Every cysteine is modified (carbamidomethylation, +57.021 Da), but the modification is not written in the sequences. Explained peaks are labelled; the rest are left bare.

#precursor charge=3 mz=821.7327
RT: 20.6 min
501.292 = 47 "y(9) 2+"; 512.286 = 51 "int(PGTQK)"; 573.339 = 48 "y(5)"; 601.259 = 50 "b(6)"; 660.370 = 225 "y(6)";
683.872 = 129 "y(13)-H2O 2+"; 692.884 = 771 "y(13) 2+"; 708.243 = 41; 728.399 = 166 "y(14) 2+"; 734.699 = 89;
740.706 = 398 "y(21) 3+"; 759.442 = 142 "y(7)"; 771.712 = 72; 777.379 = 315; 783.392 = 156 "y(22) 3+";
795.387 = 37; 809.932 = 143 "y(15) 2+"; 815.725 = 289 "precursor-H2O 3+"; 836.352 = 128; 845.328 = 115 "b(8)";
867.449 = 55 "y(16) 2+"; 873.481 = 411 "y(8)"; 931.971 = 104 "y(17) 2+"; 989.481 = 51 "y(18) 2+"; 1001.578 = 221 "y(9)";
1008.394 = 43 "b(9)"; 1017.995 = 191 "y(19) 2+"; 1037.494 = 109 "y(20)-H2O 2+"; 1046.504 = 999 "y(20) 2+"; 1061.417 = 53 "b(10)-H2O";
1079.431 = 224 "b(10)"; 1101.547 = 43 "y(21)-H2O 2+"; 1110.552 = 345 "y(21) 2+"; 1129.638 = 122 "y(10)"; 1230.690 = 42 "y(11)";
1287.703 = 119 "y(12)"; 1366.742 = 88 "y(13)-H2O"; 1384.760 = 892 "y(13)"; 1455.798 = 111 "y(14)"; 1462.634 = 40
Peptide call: DQKGGDEDYAPGTQKNVSGEVIR (prob. 0.99)
Modifications: none; Elemental formula: C102H163N31O40; Monoisotopic mass: 2462.1674 Da; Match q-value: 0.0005; Residues the ladder does not order: G19-R23

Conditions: Sample species: Arabidopsis thaliana. Sample conditions: material: rosette leaf, StrepTactin affinity eluate. Cleaved with trypsin. Spectra from Q Exactive.